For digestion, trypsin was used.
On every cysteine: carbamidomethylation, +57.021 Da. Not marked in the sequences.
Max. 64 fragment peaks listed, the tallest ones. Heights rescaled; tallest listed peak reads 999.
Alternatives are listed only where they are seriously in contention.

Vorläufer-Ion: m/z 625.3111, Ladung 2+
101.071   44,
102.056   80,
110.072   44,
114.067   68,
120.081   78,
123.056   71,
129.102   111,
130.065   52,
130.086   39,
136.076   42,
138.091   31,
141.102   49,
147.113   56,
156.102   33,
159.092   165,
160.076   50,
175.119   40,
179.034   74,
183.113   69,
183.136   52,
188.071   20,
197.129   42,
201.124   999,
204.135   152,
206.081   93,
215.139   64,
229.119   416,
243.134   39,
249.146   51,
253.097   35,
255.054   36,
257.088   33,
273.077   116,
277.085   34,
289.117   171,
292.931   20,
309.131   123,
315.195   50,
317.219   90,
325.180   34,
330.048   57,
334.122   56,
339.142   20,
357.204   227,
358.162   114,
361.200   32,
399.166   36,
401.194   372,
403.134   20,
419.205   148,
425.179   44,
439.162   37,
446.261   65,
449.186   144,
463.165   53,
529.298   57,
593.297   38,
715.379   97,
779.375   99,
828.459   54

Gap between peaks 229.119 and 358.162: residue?
They sit 129.043 apart, and that matches glutamate (E) (residue mass 129.043).

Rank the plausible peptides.
DLEIWM[Oxidation]ELGK 99%

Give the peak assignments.
147.11 is y1 | 204.14 is y2 | 317.22 is y3 | 446.26 is y4 | 593.30 is y5 | 779.38 is y6 | 229.12 is b2 | 358.16 is b3 | 129.10 is y1-H2O | 130.09 is y1-NH3 | 529.30 is y5-CH4SO | 715.38 is y6-CH4SO | 828.46 is y7-CH4SO | 201.12 is a2 | 463.17 is internal WM[Oxidation]E | 102.06 is imm E | 159.09 is imm W

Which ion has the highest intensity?
The signal at m/z 201.124 corresponds to a2, namely the first 2 residues (DL), charge 1+, minus CO.

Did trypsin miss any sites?
No site was missed.

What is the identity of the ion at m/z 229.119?
Peak at m/z 229.119, assigned b2: the first 2 residues (DL), charge 1+.